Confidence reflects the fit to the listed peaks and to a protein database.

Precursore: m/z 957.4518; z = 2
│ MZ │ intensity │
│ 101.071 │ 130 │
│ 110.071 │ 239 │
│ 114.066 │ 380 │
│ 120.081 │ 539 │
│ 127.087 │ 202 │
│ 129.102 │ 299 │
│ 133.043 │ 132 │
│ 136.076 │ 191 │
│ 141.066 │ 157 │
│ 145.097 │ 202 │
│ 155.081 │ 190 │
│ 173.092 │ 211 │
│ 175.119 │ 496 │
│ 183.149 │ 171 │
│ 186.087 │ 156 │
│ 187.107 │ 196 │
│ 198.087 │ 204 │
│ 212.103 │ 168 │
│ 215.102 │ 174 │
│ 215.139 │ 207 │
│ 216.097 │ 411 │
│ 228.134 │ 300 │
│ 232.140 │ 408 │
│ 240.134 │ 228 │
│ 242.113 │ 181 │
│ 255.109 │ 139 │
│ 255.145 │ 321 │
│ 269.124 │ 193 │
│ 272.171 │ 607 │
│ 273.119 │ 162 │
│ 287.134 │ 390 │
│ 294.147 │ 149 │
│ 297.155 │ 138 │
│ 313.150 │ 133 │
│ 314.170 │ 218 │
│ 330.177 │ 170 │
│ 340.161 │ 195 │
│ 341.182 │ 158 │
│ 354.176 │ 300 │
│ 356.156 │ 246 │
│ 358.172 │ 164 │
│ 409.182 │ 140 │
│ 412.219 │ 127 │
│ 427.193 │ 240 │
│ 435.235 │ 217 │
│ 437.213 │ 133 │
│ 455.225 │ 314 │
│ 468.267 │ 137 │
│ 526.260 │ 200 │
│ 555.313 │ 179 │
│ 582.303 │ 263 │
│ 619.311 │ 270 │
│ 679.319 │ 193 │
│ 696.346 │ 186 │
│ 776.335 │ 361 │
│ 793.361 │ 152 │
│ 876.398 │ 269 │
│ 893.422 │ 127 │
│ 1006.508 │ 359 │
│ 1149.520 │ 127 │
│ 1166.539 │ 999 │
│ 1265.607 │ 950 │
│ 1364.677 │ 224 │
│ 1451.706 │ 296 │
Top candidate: ATGGASVVC[Carbamidomethyl]LM[Carbamidomethyl]NNFYPR (0.35)
Precursor neutral mass: 1912.889 Da
Peaks accounted for:
272.171,y2
120.081,imm. F
175.119,y1
216.097,int. TGG
287.134,b4
255.145,y2-NH3
582.303,y4
427.193,b6-H2O
435.235,y3
173.092,b2
198.087,int. TGG-H2O
145.097,a2
526.260,b7-H2O
340.161,b5-H2O
679.319,y5-NH3
269.124,b4-H2O
136.076,imm. Y
155.081,b2-H2O
696.346,y5
330.177,a5
212.103,b3-H2O
358.172,b5
273.119,int. GGAS
186.087,int. GGA
793.361,y6-NH3
133.043,imm. C(cam)

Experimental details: The material is from Rattus norvegicus. The study defines the protein composition of scent marks deposited by female rats and compares it with voided urine and clitoral gland extracts to identify the tissue origin of scent proteins. Samples come from Brown Norway and Wistar Han laboratory females and from wild-caught females, and were analysed by label-free quantitative proteomics. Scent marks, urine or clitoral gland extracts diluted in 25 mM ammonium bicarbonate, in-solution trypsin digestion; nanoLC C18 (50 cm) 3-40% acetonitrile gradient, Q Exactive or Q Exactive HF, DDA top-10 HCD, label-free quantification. The sample: method: nanoLC-MS/MS, data-dependent acquisition, label-free. The digest was prepared with trypsin.